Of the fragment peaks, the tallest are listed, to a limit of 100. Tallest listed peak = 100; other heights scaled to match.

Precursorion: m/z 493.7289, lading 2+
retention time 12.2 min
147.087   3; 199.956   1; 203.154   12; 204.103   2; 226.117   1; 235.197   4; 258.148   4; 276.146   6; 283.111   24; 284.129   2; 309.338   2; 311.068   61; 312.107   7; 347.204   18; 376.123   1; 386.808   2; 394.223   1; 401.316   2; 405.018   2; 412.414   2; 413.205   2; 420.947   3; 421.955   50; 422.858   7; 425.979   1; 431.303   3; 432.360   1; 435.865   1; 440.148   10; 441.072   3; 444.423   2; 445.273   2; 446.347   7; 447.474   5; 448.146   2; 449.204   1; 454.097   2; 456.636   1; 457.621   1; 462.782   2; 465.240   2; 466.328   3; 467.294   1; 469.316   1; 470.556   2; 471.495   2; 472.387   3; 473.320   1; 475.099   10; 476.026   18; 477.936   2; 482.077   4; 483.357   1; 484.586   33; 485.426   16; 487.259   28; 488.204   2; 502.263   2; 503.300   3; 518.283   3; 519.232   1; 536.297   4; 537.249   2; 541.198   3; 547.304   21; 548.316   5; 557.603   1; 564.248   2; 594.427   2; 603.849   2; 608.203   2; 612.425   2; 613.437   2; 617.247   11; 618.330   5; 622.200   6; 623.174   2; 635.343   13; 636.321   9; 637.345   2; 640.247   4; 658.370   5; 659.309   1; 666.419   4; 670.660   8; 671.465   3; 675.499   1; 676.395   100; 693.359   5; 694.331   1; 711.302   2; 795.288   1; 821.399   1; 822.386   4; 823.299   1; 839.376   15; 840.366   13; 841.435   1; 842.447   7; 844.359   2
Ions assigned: 276.146: y2; 347.204: y3; 547.304: y5; 839.376: y7; 440.148: b3; 541.198: b4; 640.247: b5; 711.302: b6; 840.366: b7; 258.148: y2-H2O; 659.309: y6-NH3; 821.399: y7-H2O; 822.386: y7-NH3; 283.111: a2; 548.316: y5 isotope
Rank 1: FM(+31.99)ETVAEK (confidence 0.85); or something unlisted (confidence 0.15)
Modified residues: dioxidation on M2
Error: +0.6 ppm
Share of listed intensity explained: 19%
Backbone bonds with an ion: 6 of 7
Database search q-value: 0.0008
Protein's organism: Homo sapiens
Neutral mass: 985.443 Da
Residues whose order the peaks leave open: M2-E3

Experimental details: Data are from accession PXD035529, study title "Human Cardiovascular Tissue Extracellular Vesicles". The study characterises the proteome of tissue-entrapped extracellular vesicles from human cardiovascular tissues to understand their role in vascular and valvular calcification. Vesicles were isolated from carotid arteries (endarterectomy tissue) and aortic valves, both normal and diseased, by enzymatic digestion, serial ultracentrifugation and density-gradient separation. Digestion of the proteins employed trypsin. Acquisition: CID on Orbitrap Fusion Lumos.